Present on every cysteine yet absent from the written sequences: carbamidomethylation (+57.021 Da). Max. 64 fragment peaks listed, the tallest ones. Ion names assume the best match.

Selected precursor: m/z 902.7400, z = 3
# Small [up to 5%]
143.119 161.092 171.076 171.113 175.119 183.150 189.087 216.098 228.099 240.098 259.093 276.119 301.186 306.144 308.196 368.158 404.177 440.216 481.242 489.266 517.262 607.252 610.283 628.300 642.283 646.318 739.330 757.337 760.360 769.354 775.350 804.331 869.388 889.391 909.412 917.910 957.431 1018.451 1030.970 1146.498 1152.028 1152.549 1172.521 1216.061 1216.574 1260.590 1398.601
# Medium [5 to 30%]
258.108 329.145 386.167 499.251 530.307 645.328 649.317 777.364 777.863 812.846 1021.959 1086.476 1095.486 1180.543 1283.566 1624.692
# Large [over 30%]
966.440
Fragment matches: y1 +R at 175.119 | y4 +NLQ at 530.307 | y5 +D at 645.328 | y6 +D at 760.360 | y7 +E at 889.391 | y8 +E at 1018.451 | y9 +Q at 1146.498 | y10 +H at 1283.566 | y10^2+ at 642.283 | y11 +D at 1398.601 | y13 +PE at 1624.692 | y13^2+ at 812.846 | y14^2+ +L at 869.388 | y15^2+ +P at 917.910 | y16^2+ +P at 966.440 | y17^2+ +E at 1030.970 | y18^2+ +E at 1095.486 | y19^2+ +L at 1152.028 | y20^2+ +G at 1180.543 | y21^2+ +A at 1216.061 | b2 +TS at 189.087 | b3 +S at 276.119 | b5 +AG at 404.177 | b6 +L at 517.262 | b8 +EE at 775.350 | b17^2+ at 909.412 | y13-17^2+ at 804.331 | y16-18^2+ at 957.431 | y17-18^2+ at 1021.959 | y18-18^2+ at 1086.476 | b2-18 at 171.076 | b3-18 at 258.108 | b4-18 at 329.145 | b5-18 at 386.167 | b6-18 at 499.251 | b7-18 at 628.300 | b8-18 at 757.337 | a2 at 161.092 | a6 at 489.266 | internal GL-28 at 143.119 | internal GL at 171.113 | internal SAG at 216.098 | internal EE at 259.093 | internal PPL at 308.196 | internal PEDHQ at 607.252 | internal PPLPED at 649.317
Possible sequences: {"TSSAGLEEPPLPEDHQEEDDNLQR": "highly likely, 90%"}
Formula: C111H172N32O47 | Matched intensity: 86% | Protein match: Evolutionarily conserved signaling intermediate in Toll pathway, mitochondrial (ECSIT, Q9BQ95) | Location: 402-425 | Organism: Homo sapiens | Observed mass: 2705.198 Da | Order taken from the database: T1-S2, P12-E13, N21-Q23

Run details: Biological source: Homo sapiens. Which fragmentation method? HCD.